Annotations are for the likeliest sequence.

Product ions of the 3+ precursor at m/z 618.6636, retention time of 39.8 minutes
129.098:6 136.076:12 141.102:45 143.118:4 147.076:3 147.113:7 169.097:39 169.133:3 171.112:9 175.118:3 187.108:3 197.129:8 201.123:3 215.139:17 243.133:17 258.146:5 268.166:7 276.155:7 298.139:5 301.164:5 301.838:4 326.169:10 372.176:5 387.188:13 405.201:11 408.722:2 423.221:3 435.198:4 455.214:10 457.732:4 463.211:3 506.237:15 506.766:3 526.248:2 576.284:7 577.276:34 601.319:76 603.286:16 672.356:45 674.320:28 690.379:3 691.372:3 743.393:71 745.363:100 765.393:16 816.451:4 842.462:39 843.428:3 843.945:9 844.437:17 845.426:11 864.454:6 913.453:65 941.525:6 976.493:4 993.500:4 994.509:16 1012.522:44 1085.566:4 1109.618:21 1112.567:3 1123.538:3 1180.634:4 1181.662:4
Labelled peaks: y1 +K = 147.113; y2 +E = 276.155; y3 +E = 405.201; y5 +PV = 601.319; y5^2+ = 301.164; y6 +A = 672.356; y7 +A = 743.393; y8 +V = 842.462; y9 +V = 941.525; y11 +PA = 1109.618; b2 +[Delta:H(2)C(2)]-AA = 169.097; b6 = 603.286; b7 +A = 674.320; b8 +A = 745.363; b10 +PA = 913.453; b11 +V = 1012.522; b11^2+ = 506.766; y2-18 = 258.146; y3-18 = 387.188; b11-18 = 994.509; b18-18^2+ = 845.426; a2 = 141.102; internal-AV-28 = 143.118; internal-PV-28 = 169.133; internal-AV = 171.112; internal-PV = 197.129; internal-PAV = 268.166; internal-PAE = 298.139; internal-PVE = 326.169; internal-PAEH = 435.198; internal-PVEE = 455.214; internal-PAEHA = 506.237; internal-PAEHAA = 577.276
Peptide call: [Delta:H(2)C(2)]-AAPAEHAAPAVVAAPVEEK - 0.85; alternatively none of these - 0.15
Calculated mass: 1852.9683 Da; Share of listed intensity explained: 81%; Measured neutral mass: 1852.969 Da; Order taken from the database: A1-A2, P3-H6, P9-A10, P15-V16

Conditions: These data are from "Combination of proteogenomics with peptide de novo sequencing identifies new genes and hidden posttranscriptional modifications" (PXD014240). The sample is from Sordaria macrospora. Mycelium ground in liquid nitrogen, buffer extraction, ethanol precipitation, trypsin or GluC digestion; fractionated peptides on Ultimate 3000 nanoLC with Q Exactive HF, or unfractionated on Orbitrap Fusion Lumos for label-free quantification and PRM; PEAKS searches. Cleaved with trypsin.